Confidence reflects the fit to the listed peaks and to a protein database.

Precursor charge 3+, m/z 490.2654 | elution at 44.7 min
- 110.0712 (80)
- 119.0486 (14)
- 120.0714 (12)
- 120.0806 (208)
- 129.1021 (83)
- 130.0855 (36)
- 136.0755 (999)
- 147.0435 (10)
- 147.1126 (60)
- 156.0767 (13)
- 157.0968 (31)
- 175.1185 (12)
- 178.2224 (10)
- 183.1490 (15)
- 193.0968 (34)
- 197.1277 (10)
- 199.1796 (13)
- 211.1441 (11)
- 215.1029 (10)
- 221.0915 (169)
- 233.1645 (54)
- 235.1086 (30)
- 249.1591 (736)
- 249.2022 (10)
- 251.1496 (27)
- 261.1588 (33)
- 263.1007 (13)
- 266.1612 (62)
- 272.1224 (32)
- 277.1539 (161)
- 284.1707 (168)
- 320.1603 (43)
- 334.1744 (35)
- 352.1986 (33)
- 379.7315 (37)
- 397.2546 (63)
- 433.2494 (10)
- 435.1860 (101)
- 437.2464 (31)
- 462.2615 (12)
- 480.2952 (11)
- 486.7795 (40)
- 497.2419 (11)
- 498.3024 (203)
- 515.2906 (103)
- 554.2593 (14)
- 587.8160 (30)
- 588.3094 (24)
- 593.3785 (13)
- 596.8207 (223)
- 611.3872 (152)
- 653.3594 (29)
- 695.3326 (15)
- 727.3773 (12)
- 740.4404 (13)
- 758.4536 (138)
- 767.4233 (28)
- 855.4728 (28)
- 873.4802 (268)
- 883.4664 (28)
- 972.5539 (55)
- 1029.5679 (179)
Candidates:
  YLYGVDFLTLHK (99%)
Mods: none
Calculated monoisotopic mass: 1467.7762 Da
Bond coverage: 11 of 11
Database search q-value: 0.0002
Peptide ends: one end was not made by the enzyme
Peaks accounted for: Y immonium = 136.08 | a2 = 249.16 | y7 = 873.48 | y10++ = 596.82 | F immonium = 120.08 | y4 = 498.30 | y9 = 1029.57 | internal YG = 221.09 | y2 = 284.17 | b2 = 277.15 | y5 = 611.39 | y6 = 758.45 | y9++ = 515.29 | internal YGVD = 435.19 | y1-H2O = 129.10 | H immonium = 110.07 | y3 = 397.25 | y2-H2O = 266.16 | y1 = 147.11 | y8 = 972.55 | internal FL-CO = 233.16 | internal YGV = 320.16 | y8++ = 486.78 | y6++ = 379.73 | y1-NH3 = 130.09 | internal LYG = 334.17 | internal YG-CO = 193.10 | internal FL = 261.16 | internal TLH = 352.20 | internal GVD = 272.12 | internal GV = 157.10 | y7++ = 437.25 | y10-H2O++ = 587.82 | internal DF-CO = 235.11 | y11++ = 653.36 | y7-H2O = 855.47 | internal LH = 251.15 | y10-NH3++ = 588.31 | internal DF = 263.10 | y6-H2O = 740.44 | y5-H2O = 593.38 | b4 = 497.24 | y4-H2O = 480.30 | internal LYGV = 433.25 | internal VD = 215.10

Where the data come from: Experimental condition: run type: standard; material: synthetic tryptic peptide pool. The instrument was Orbitrap Fusion ETD, and the fragmentation method was HCD. Sample: chemically synthesised peptides.